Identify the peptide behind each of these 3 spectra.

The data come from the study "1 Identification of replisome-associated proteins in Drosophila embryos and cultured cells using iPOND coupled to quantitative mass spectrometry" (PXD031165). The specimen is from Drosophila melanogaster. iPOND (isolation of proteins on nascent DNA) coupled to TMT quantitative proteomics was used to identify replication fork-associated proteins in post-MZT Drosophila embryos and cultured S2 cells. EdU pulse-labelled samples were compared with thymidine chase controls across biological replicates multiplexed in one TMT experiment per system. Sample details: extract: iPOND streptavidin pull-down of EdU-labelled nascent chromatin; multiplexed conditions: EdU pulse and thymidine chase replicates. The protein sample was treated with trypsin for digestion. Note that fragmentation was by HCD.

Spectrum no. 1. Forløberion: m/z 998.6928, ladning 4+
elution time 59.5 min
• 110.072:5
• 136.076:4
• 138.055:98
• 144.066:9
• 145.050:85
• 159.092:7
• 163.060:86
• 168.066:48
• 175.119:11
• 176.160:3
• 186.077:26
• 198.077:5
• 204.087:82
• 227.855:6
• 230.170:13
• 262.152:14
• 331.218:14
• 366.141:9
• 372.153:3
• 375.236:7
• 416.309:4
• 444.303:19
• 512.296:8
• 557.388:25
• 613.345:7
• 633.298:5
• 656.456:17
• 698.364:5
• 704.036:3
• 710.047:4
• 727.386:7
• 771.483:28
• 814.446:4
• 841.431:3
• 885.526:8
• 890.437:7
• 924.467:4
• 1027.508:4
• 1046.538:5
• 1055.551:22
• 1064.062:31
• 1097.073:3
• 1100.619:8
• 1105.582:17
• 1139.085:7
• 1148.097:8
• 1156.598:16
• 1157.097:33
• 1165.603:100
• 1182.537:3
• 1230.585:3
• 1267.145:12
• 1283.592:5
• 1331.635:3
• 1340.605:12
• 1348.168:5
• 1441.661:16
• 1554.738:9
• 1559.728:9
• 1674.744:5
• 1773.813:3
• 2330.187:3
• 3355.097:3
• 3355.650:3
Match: (+229.16)-TILVDNNTWNNTHISR plus an N-glycan of composition HexNAc2Hex9 (+1864.634 Da), site not determined
Confidence: 0.90
Competing matches: n/a
Labelled peaks: 110.072 -> H immonium | 138.055 -> HexNAc fragment | 144.066 -> HexNAc fragment | 159.092 -> W immonium | 168.066 -> HexNAc-2H2O | 175.119 -> y1 | 186.077 -> HexNAc-H2O | 204.087 -> HexNAc | 230.170 -> intact tag | 262.152 -> y2 | 331.218 -> b1 | 366.141 -> HexHexNAc | 375.236 -> y3 | 416.309 -> a2 | 444.303 -> b2 | 512.296 -> y4 | 557.388 -> b3 | 613.345 -> y5 | 656.456 -> b4 | 727.386 -> y6 | 771.483 -> b5 | 841.431 -> y7 | 885.526 -> b6 | 890.437 -> y15-NH3 2+ | 1027.508 -> y8 | 1064.062 -> Y0 2+ | 1100.619 -> b8 | 1165.603 -> Y1 2+ | 1267.145 -> Y2 2+ | 1348.168 -> Y3 2+ | 2330.187 -> Y1

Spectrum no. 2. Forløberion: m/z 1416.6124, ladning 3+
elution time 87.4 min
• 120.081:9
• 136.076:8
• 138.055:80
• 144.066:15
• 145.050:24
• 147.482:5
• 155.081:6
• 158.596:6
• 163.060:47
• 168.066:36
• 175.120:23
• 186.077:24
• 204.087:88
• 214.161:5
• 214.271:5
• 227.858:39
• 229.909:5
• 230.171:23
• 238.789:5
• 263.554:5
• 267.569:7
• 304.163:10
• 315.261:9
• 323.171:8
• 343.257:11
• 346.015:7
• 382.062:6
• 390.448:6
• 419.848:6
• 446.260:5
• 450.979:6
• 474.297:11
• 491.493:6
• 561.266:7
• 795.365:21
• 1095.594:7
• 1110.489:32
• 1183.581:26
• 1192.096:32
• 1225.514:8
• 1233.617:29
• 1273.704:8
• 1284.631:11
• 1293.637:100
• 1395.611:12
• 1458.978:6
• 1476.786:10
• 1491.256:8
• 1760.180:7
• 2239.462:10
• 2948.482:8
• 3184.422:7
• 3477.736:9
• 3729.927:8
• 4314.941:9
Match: (+229.16)-LMN(+1864.63)ISSLGLDWEFSAGEER
Confidence: 0.90
Competing matches: n/a
Modified residues: a TMT 6/10/11-plex tag on the N-terminus and an N-glycan of composition HexNAc2Hex9 on N3
Molecular formula: C172[13C]4H280N27[15N]O89S
Residues whose order the peaks leave open: N3-L7, G8-L9, W11-E12, F13-S14, A15-E17
Labelled peaks: 120.081 -> F immonium | 138.055 -> HexNAc fragment | 144.066 -> HexNAc fragment | 168.066 -> HexNAc-2H2O | 175.120 -> y1 | 186.077 -> HexNAc-H2O | 204.087 -> HexNAc | 230.171 -> intact tag | 304.163 -> y2 | 315.261 -> a1 | 343.257 -> b1 | 474.297 -> b2 | 561.266 -> y5 | 795.365 -> y7 | 1110.489 -> y9 | 1192.096 -> Y0 2+ | 1225.514 -> y10 | 1273.704 -> b10 | 1293.637 -> Y1 2+ | 1395.611 -> y12

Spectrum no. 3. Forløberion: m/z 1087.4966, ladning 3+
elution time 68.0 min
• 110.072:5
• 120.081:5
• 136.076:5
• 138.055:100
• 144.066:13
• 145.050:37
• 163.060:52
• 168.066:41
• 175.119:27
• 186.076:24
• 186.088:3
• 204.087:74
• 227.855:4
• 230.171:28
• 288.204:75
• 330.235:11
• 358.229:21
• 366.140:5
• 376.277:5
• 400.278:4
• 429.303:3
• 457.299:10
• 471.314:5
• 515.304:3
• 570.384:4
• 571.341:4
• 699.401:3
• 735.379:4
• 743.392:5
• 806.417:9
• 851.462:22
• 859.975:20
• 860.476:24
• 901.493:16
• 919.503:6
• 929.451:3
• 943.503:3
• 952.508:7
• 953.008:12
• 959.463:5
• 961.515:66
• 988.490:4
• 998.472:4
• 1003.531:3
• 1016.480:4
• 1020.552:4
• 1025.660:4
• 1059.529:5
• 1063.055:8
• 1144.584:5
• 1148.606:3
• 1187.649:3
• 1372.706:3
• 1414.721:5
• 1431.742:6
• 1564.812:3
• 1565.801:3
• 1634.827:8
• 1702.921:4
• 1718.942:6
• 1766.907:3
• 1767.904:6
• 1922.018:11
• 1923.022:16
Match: (+229.16)-QVN(+1540.53)QTLANAFDIR picked at isotope +1
Confidence: 0.90
Competing matches: n/a
Modified residues: a TMT 6/10/11-plex tag on the N-terminus and an N-glycan of composition HexNAc2Hex7 on N3
Molecular formula: C130[13C]4H220N23[15N]O68
Residues whose order the peaks leave open: N8-D11
Labelled peaks: 120.081 -> F immonium | 138.055 -> HexNAc fragment | 144.066 -> HexNAc fragment | 168.066 -> HexNAc-2H2O | 175.119 -> y1 | 186.076 -> HexNAc-H2O | 186.088 -> int(AN) | 204.087 -> HexNAc | 230.171 -> intact tag | 288.204 -> y2 | 330.235 -> a1 | 358.229 -> b1 | 366.140 -> HexHexNAc | 429.303 -> a2 | 457.299 -> b2 | 571.341 -> b3 | 699.401 -> b4 | 735.379 -> y6 | 806.417 -> y7 | 859.975 -> Y0 2+ | 860.476 -> Y0 2+ iso1 | 901.493 -> y8-H2O | 919.503 -> y8 | 961.515 -> Y1 2+ | 1003.531 -> y9-NH3 | 1020.552 -> y9 | 1063.055 -> Y2 2+ | 1148.606 -> y10 | 1414.721 -> b11-NH3 | 1431.742 -> b11 | 1718.942 -> Y0 | 1922.018 -> Y1 | 1923.022 -> Y1 iso1